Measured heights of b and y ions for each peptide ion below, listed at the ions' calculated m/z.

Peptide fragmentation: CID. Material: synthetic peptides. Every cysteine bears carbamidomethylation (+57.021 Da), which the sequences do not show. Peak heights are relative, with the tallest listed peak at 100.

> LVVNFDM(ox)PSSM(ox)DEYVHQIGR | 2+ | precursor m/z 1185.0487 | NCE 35
473.283 24 y4
573.340 6 b5
610.342 76 y5
688.366 35 b6
709.410 29 y6
719.325 6 y12(2+)
835.402 18 b7
841.369 29 y14(2+)
872.474 35 y7
972.417 18 y16(2+)
1001.516 71 y8
1029.438 35 y17(2+)
1078.972 29 y18(2+)
1106.519 6 b10
1116.543 18 y9
1128.507 6 y19(2+)
1263.579 12 y10
1350.611 12 y11
1368.581 12 b12
1437.643 12 y12
1534.695 100 y13
1681.731 53 y14
1759.755 12 b15
1796.758 12 y15
1896.814 12 b16

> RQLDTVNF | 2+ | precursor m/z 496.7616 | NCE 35
166.086 21 y1
280.129 64 y2
285.167 2 b2
357.201 12 b6(2+)
379.198 4 y3
398.251 9 b3
414.222 40 b7(2+)
480.245 13 y4
513.278 6 b4
595.272 4 y5
614.326 11 b5
708.356 2 y6
713.394 100 b6
827.437 64 b7

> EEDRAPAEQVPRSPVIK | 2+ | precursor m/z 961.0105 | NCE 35
456.318 3 y4
512.319 3 y9(2+)
530.221 8 b4
543.350 3 y5
601.258 5 b5
689.839 8 b12(2+)
696.404 2 y13(2+)
698.310 2 b6
699.451 3 y6
733.355 8 b13(2+)
769.348 6 b7
774.454 100 y14(2+)
796.504 11 y7
831.968 91 y15(2+)
887.958 85 b16(2+)
895.572 8 y8
898.390 64 b8
1023.631 17 y9
1026.449 5 b9
1125.517 11 b10
1152.674 2 y10
1320.763 12 y12
1378.671 3 b12
1391.801 9 y13

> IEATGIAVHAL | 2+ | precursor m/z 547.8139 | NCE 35
203.139 3 y2
243.134 45 b2
314.171 17 b3
340.198 29 y3
340.708 4 y7(2+)
415.219 17 b4
426.751 3 y9(2+)
439.266 21 y4
446.748 5 b9(2+)
472.240 9 b5
482.267 31 b10(2+)
491.272 4 y10(2+)
510.303 69 y5
585.324 30 b6
623.388 13 y6
656.361 12 b7
680.409 42 y7
755.430 15 b8
781.457 35 y8
852.494 100 y9
892.489 5 b9
963.526 3 b10
981.536 6 y10

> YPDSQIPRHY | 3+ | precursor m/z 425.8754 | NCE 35
182.081 18 y1
261.123 4 b2
286.651 2 y4(2+)
343.193 2 y5(2+)
376.150 3 b3
407.222 3 y6(2+)
450.738 13 y7(2+)
475.241 4 y3
508.251 45 y8(2+)
547.773 34 b9(2+)
556.778 100 y9(2+)
572.294 19 y4
591.241 5 b5
685.378 2 y5